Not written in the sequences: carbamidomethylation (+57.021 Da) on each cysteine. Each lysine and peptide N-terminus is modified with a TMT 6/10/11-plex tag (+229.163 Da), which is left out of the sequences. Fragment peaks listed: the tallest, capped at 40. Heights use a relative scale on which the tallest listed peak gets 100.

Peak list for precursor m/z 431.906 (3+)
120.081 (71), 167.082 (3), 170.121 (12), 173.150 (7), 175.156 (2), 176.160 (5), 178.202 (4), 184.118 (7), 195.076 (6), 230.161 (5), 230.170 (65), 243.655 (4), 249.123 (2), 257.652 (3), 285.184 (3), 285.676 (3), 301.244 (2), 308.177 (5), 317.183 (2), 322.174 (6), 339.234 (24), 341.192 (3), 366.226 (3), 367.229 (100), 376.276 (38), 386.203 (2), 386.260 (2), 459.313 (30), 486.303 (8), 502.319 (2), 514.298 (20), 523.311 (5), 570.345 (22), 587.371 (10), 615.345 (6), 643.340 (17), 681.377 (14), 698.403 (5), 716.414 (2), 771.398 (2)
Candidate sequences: {"M(ox)AVSHM(ox)K": "85%"}
PTMs: oxidation on M1 and oxidation on M6 | Calculated monoisotopic mass: 1292.6987 Da | Intensity explained: 35% | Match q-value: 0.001 | Observed mass: 1292.696 Da
Identified fragments: 376.276 [y1] | 523.311 [y2] | 771.398 [b5] | 386.203 [b5++] | 459.313 [y2-CH4SO] | 643.340 [y3-NH3] | 322.174 [y3-NH3++] | 570.345 [b4-CH4SO] | 230.170 [cleaved tag]

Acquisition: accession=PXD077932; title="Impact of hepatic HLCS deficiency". Sample from Mus musculus. Sample details: run type: fraction series; material: liver; genotype: Hlcs floxed; time: 24 h fasted; tmt mix: eGFP-injected control and iCre-injected Hlcs liver knockout; fraction: 1. Digestion: trypsin. MS instrument: Orbitrap Fusion Lumos | fragmentation: HCD.